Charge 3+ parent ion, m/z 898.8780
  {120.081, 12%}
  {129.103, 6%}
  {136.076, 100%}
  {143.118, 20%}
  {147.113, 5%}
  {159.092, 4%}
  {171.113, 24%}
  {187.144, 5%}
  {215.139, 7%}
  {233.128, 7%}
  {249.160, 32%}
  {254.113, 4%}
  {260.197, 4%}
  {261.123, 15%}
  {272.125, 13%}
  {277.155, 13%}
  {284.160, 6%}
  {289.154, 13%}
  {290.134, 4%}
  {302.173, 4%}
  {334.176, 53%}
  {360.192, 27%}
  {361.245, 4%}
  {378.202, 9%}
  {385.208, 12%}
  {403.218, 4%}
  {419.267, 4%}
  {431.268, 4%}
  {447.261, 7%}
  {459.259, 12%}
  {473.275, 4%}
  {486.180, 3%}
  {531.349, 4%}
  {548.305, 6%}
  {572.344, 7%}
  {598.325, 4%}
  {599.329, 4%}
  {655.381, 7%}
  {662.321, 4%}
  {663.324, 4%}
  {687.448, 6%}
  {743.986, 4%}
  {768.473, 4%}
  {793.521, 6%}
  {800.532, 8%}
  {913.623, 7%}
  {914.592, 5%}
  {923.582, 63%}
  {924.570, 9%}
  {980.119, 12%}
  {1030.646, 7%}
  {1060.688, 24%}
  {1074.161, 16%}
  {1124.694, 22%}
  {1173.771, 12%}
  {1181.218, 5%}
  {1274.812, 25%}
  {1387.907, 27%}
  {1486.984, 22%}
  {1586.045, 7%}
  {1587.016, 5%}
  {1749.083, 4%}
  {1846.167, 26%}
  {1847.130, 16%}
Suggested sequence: AVYITSTLPYVVLTIFLIRGLTLK
P(correct): 0.99
Not ruled out: none found
Elemental formula: C131H216N28O32; Error: -0.5 ppm; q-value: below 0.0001; Protein: Sodium-dependent neutral amino acid transporter B(0)AT1 (Slc6a19, Q9D687)
Fragment assignments: 120.081 = imm F, 129.103 = y1-H2O, 136.076 = imm Y, 143.118 = a2, 147.113 = y1, 171.113 = b2, 187.144 = internal-IT-CO, 215.139 = internal-IT, 233.128 = internal-PY-CO, 249.160 = internal-YI-CO, 260.197 = y2, 261.123 = internal-PY, 272.125 = internal-TST-H2O, 277.155 = internal-YI, 284.160 = internal-ITS-H2O, 290.134 = internal-TST, 302.173 = internal-ITS, 334.176 = b3, 360.192 = internal-PYV, 361.245 = y3, 378.202 = internal-YIT, 403.218 = internal-ITST, 419.267 = a4, 447.261 = b4, 459.259 = internal-PYVV, 473.275 = internal-LPYV, 531.349 = y5, 548.305 = b5, 572.344 = internal-PYVVL, 687.448 = y6, 743.986 = y13^2, 793.521 = y14^2, 800.532 = y7, 913.623 = y8, 914.592 = y16-H2O^2, 923.582 = y16^2, 980.119 = y17^2, 1030.646 = y18^2, 1060.688 = y9, 1074.161 = y19^2, 1124.694 = y20^2, 1173.771 = y10, 1181.218 = y21^2, 1274.812 = y11, 1387.907 = y12, 1486.984 = y13, 1586.045 = y14, 1749.083 = y15, 1846.167 = y16

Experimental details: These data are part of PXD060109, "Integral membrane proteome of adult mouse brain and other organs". In terms of species, the sample is from Mus musculus. Conditions of this sample: genotype: wild type; material: kidney; extract: integral membrane fraction (carbonate-extracted); time: adult. Cleavage enzyme: trypsin.